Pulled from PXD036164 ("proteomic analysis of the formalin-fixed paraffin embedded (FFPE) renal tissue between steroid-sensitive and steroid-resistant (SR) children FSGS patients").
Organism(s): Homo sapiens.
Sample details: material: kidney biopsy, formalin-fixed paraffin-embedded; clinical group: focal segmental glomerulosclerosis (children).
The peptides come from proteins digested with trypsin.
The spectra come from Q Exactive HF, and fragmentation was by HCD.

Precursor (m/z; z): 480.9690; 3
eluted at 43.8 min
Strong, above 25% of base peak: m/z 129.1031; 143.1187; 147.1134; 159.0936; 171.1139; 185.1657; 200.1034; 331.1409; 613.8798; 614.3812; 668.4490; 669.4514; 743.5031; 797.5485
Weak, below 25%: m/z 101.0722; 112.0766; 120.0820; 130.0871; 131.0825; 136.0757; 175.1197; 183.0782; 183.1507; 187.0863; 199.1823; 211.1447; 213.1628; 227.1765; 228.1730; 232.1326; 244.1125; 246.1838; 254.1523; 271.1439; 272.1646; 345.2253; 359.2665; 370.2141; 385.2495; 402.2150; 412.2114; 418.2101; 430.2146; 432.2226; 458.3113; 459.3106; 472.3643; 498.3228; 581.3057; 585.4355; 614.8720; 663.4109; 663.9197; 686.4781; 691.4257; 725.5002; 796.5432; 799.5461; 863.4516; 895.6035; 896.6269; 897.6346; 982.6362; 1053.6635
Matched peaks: y6-NH3 (669.4514) | a2 (143.1187) | y1-H2O (129.1031) | y7 (743.5031) | b2 (171.1139) | y1 (147.1134) | y2 (246.1838) | y7-H2O (725.5002) | y2-H2O (228.1730) | b7-H2O (581.3057) | y3 (359.2665) | y5 (585.4355) | y11-H2O (1053.6635) | y1-NH3 (130.0871) | y6 (686.4781) | b4 (370.2141) | y10-H2O (982.6362) | immonium Q (101.0722)
Sequence: AVAQAGTVGTLLIVK
Conf.: near certain
Not ruled out: n/a
PTMs: none | Formula: C65H117N17O19 | Intensity explained: 36% | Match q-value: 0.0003 | Source protein: Triokinase/FMN cyclase (TKFC, Q3LXA3) | Taxon: Homo sapiens | Neutral mass: 1439.885 Da | Order taken from the database: A1-V2, A3-Q4, A5-V8
Likely also present: LVSGWVKPIIIGR (3+, m/z 479.97): y1 (175.1197) | b2 (213.1628) | y3 (345.2253) | y4 (458.3113) | y6 (668.4490) | y7 (796.5432)